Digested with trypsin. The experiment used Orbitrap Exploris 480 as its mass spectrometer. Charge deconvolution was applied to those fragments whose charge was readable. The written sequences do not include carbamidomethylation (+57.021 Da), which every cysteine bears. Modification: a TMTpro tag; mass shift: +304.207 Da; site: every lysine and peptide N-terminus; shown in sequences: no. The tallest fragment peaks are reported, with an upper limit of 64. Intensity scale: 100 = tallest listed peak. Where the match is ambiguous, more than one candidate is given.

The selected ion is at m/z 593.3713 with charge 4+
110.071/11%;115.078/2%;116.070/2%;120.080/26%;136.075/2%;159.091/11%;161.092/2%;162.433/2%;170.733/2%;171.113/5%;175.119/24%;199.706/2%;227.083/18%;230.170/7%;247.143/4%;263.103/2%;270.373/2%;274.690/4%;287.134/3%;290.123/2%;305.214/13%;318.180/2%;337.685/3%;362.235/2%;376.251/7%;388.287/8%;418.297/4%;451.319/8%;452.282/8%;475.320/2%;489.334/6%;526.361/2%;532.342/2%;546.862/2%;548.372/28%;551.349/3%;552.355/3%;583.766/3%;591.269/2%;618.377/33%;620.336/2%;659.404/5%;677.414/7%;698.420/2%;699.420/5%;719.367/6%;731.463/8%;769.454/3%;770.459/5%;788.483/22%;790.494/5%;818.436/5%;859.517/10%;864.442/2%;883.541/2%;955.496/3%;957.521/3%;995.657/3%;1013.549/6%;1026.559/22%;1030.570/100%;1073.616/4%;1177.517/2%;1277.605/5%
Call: ALELGAVDFVAKPK
Certainty: 99%
Molecular formula: C92[13C]21H187N19[15N]6O28
Intensity explained: 34%
Backbone bonds with an ion: 10 of 13
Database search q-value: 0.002
Observed mass: 2369.456 Da
Order not shown by the fragments: V7-D8, F9-V10, A11-K12
Explained peaks: 451.319 -> y1, 548.372 -> y2, 274.690 -> y2++, 526.361 -> y4++, 376.251 -> b1, 489.334 -> b2, 618.377 -> b3, 731.463 -> b4, 788.483 -> b5, 859.517 -> b6, 1073.616 -> b8, 698.420 -> y7-NH3++, 318.180 -> int FVA, 120.080 -> imm(F), 305.214 -> tag ion